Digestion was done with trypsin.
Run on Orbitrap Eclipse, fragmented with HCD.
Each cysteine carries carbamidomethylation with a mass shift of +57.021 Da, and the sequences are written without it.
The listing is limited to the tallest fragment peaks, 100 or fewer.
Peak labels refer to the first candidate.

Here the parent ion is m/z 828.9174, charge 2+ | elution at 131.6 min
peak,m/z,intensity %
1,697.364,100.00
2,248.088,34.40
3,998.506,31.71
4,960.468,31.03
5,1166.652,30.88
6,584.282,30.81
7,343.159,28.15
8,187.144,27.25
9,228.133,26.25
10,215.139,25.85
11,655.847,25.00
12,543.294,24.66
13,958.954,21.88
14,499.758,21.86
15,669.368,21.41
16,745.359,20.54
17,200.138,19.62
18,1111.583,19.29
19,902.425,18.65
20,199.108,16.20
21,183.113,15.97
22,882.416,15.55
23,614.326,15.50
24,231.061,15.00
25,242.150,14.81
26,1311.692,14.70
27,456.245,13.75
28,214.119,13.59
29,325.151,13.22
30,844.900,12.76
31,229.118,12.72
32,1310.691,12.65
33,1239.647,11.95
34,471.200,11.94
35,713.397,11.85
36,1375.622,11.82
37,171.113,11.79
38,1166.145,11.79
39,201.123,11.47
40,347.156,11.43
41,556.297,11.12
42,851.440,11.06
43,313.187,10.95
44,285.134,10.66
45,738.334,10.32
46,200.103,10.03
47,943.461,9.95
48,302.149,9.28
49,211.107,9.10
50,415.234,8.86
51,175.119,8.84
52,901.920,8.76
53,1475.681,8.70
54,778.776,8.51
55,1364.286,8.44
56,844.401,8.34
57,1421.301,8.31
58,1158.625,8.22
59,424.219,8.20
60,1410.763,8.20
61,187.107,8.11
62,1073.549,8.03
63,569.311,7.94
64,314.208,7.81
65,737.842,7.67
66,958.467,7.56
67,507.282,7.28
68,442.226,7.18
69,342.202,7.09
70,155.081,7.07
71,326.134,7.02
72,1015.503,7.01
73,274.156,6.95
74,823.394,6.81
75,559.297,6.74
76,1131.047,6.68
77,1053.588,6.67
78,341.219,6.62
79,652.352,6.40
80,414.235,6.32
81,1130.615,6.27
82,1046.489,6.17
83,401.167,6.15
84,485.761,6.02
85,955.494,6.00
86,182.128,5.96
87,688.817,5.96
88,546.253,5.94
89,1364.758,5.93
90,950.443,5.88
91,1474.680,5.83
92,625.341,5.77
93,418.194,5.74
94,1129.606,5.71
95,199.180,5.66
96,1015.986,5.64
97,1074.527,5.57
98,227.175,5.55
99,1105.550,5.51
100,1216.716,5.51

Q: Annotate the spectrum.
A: b6 = 697.364 | y2 = 248.088 | b9 = 998.506 | y9 = 960.468 | b5 = 584.282 | b12++ = 655.847 | PGFLQ internal = 543.294 | b9++ = 499.758 | a6 = 669.368 | b10 = 1111.583 | PGFLQA internal = 614.326 | y2-NH3 = 231.061 | b12 isotope = 1311.692 | b12 = 1310.691 | b11 = 1239.647 | b4 = 471.200 | y3 = 347.156 | b10++ = 556.297 | b8 = 851.440 | LQA internal = 313.187 | b2 = 285.134 | y9-NH3 = 943.461 | PGF internal = 302.149 | LPGF internal = 415.234 | y10 = 1073.549 | DLL internal = 342.202 | y4-NH3 = 401.167 | y5 = 546.253 | y4 = 418.194

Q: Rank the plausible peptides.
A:
1. HFADLLPGFLQAVND [99%]

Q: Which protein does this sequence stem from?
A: Importin-5 (Ipo5, A0A9J7F3T2), residues 185 to 199; it is shared, with other genes numbering 1.